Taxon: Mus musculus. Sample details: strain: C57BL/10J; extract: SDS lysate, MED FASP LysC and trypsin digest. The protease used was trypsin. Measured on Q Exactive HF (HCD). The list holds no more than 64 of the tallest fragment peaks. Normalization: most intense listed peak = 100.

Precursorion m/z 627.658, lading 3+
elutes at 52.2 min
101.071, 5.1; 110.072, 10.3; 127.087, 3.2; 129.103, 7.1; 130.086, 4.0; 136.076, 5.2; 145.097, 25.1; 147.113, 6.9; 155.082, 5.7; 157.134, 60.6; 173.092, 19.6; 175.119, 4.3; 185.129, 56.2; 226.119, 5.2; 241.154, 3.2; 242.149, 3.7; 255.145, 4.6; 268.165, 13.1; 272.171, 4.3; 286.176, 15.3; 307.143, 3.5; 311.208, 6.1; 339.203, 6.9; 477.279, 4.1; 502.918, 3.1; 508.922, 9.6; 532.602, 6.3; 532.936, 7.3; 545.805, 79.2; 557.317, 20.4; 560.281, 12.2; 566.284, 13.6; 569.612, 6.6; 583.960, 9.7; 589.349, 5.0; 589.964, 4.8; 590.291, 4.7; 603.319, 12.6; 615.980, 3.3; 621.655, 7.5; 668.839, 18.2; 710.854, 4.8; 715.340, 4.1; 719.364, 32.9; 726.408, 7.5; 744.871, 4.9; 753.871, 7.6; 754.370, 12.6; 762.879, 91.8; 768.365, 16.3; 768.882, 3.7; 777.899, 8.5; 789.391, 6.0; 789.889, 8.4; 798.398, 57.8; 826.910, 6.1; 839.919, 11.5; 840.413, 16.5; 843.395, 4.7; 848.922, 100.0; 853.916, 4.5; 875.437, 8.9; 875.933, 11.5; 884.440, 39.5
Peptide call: LATASTMDHARHGFLPR 0.99
Modifications: none
Formula: C81H129N27O23S
Calculated mass: 1879.9475 Da
Explained intensity: 82%
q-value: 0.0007
Order not shown by the fragments: A10-R11, G13-L15
Peak assignments: 175.12: y1; 272.17: y2; 589.35: y5; 726.41: y6; 477.28: y8(2+); 545.81: y9(2+); 603.32: y10(2+); 668.84: y11(2+); 719.36: y12(2+); 762.88: y13(2+); 798.40: y14(2+); 532.60: y14(3+); 848.92: y15(2+); 566.28: y15(3+); 884.44: y16(2+); 589.96: y16(3+); 185.13: b2; 286.18: b3; 255.15: y2-NH3; 710.85: y12-NH3(2+); 753.87: y13-H2O(2+); 754.37: y13-NH3(2+); 789.39: y14-H2O(2+); 789.89: y14-NH3(2+); 839.92: y15-H2O(2+); 840.41: y15-NH3(2+); 875.44: y16-H2O(2+); 875.93: y16-NH3(2+); 268.17: b3-H2O; 339.20: b4-H2O; 157.13: a2; 621.66: prec-H2O(3+); 145.10: AT-CO internal; 155.08: AT-H2O internal; 173.09: AT internal; 110.07: imm H; 532.94: y14(3+) isotope